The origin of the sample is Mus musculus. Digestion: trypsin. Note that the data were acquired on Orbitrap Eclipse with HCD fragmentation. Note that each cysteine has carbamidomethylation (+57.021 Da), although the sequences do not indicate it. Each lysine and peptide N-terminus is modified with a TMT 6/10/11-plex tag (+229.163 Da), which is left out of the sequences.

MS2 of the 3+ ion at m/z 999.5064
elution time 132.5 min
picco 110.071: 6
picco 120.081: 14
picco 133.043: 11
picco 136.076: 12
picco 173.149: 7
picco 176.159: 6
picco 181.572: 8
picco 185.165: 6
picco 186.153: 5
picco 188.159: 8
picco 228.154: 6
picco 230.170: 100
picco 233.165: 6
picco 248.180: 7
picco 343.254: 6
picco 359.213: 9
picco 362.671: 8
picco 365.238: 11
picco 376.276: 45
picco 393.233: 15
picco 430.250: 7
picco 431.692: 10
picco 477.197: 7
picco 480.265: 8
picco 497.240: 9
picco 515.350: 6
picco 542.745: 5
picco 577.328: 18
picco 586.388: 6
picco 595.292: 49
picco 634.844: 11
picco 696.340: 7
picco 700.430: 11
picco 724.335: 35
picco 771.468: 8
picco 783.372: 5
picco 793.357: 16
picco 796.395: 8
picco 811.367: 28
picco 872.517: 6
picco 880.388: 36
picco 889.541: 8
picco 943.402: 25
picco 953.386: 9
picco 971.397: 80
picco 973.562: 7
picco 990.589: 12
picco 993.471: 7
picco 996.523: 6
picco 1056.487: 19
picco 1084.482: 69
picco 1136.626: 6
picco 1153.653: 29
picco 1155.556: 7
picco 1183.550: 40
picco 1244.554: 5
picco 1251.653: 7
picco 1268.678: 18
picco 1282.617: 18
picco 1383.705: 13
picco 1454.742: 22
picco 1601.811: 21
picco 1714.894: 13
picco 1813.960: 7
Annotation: 120.081 immonium F; 133.043 immonium C(cam); 136.076 immonium Y; 230.170 whole tag; 365.238 a1; 376.276 y1; 393.233 b1; 480.265 b2; 515.350 y2-NH3; 577.328 y8^2; 586.388 y3-NH3; 595.292 b3; 634.844 y9^2; 696.340 a4; 700.430 y4-NH3; 724.335 b4; 771.468 y5-NH3; 783.372 a5; 793.357 b5-H2O; 811.367 b5; 872.517 y6-NH3; 889.541 y6; 943.402 a6; 953.386 b6-H2O; 971.397 b6; 973.562 y7-NH3; 990.589 y7; 1056.487 a7; 1084.482 b7; 1136.626 y8-NH3; 1153.653 y8; 1155.556 a8; 1183.550 b8; 1251.653 y9-NH3; 1268.678 y9; 1282.617 b9; 1383.705 y10; 1454.742 y11; 1601.811 y12; 1714.894 y13; 1813.960 y14
Candidates, best first:
1. YSDESCLVVLFADDYTTANARK, probability 0.99
Chemical formula: C126[13C]8H208N30[15N]2O43S | Monoisotopic mass: 2995.5003 Da | Error: -1.0 ppm | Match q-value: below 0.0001 | Protein: Protein XRP2 (Rp2, Q9EPK2) | Protein's organism: Mus musculus | Neutral mass: 2995.497 Da | Order not fixed by the main ion series: T17-R21